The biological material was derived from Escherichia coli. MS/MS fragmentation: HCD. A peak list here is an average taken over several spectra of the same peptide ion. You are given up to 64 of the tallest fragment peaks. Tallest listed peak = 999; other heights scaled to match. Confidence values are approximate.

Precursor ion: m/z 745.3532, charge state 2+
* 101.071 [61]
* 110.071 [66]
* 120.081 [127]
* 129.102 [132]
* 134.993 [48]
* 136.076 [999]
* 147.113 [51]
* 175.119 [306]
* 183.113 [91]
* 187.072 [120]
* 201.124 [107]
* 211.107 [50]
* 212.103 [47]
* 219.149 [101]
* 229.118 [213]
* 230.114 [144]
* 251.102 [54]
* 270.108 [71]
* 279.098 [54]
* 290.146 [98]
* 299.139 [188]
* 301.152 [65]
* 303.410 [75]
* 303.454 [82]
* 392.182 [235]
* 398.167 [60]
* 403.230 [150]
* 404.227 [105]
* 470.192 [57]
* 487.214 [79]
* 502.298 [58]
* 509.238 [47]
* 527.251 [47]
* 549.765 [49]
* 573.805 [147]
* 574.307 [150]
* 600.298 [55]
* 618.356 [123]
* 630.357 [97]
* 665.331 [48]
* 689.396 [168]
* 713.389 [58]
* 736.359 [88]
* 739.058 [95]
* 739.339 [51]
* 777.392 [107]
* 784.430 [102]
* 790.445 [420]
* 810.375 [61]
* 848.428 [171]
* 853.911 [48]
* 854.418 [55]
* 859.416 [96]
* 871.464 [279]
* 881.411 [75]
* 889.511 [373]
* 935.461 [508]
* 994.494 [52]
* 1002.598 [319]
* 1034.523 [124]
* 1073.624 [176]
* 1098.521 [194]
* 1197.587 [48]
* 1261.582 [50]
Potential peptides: {"LDYYSAM[+15.9949]QVLDR": "firm, 99%"}
Formula: C65H100N16O22S | Protein: Ferric enterobactin-binding periplasmic protein FepB (fepB, P0AEL6) | Residues: 302-313 | Organism: Escherichia coli | Order taken from the database: L1-D2
Peaks accounted for:
* 101.071 [61] [immonium Q]
* 110.071 [66] [?]
* 120.081 [127] [?]
* 129.102 [132] [?]
* 134.993 [48] [?]
* 136.076 [999] [immonium Y]
* 147.113 [51] [?]
* 175.119 [306] [y1]
* 183.113 [91] [?]
* 187.072 [120] [?]
* 201.124 [107] [a2]
* 211.107 [50] [b2-H2O]
* 212.103 [47] [?]
* 219.149 [101] [?]
* 229.118 [213] [b2]
* 230.114 [144] [?]
* 251.102 [54] [int YS]
* 270.108 [71] [?]
* 279.098 [54] [int DY]
* 290.146 [98] [y2]
* 299.139 [188] [?]
* 301.152 [65] [?]
* 303.410 [75] [?]
* 303.454 [82] [?]
* 392.182 [235] [b3]
* 398.167 [60] [?]
* 403.230 [150] [y3]
* 404.227 [105] [?]
* 470.192 [57] [?]
* 487.214 [79] [?]
* 502.298 [58] [y4]
* 509.238 [47] [?]
* 527.251 [47] [?]
* 549.765 [49] [y9++]
* 573.805 [147] [?]
* 574.307 [150] [?]
* 600.298 [55] [?]
* 618.356 [123] [?]
* 630.357 [97] [y5]
* 665.331 [48] [?]
* 689.396 [168] [?]
* 713.389 [58] [y6-CH4SO]
* 736.359 [88] [?]
* 739.058 [95] [?]
* 739.339 [51] [?]
* 777.392 [107] [y6]
* 784.430 [102] [y7-CH4SO]
* 790.445 [420] [?]
* 810.375 [61] [?]
* 848.428 [171] [y7]
* 853.911 [48] [?]
* 854.418 [55] [?]
* 859.416 [96] [?]
* 871.464 [279] [y8-CH4SO]
* 881.411 [75] [?]
* 889.511 [373] [?]
* 935.461 [508] [y8]
* 994.494 [52] [?]
* 1002.598 [319] [?]
* 1034.523 [124] [y9-CH4SO]
* 1073.624 [176] [?]
* 1098.521 [194] [y9]
* 1197.587 [48] [y10-CH4SO]
* 1261.582 [50] [y10]